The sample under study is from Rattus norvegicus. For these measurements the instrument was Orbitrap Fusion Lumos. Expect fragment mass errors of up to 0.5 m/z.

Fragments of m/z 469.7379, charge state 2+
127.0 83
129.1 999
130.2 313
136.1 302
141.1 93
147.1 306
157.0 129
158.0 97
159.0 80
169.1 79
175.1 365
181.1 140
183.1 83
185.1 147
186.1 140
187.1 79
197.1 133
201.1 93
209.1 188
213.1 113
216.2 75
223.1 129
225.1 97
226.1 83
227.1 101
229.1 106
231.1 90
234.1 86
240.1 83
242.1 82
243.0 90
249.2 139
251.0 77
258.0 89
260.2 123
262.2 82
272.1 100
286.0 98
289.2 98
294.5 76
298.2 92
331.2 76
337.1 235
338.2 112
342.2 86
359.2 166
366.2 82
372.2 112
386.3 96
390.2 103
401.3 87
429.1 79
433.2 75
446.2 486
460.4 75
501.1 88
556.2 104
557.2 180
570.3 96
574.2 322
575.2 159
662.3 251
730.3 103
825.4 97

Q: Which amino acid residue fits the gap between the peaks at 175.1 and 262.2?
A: The match is serine (S): gap 87.1, residue mass 87.0.

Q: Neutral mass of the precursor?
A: 937.461 Da. Working: subtract the proton mass 1.00728 from the m/z, then multiply by 2.

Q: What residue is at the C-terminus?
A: Arginine, i.e. R.

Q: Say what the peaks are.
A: y1 +R = 175.1, y2 +S = 262.2, y3 +P = 359.2, y4 +S = 446.2, y5 +Q = 574.2, y7 +GV = 730.3, b2 +(pyro)-QP = 209.1, y1-H2O = 157.0, y3-NH3 = 342.2, y4-NH3 = 429.1, y5-NH3 = 557.2, a2 = 181.1, y6²⁺ or a4 = 337.1, y5+i = 575.2

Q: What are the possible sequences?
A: (pyro)-QPGVQSPSR
Certainty: very high, 99%
Other contenders: none in contention

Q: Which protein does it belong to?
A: Microtubule-associated protein 1B (Map1b, P15205), residues 1065 to 1073.

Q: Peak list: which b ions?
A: b2.

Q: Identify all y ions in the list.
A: y1, y2, y3, y4, y5 and y7.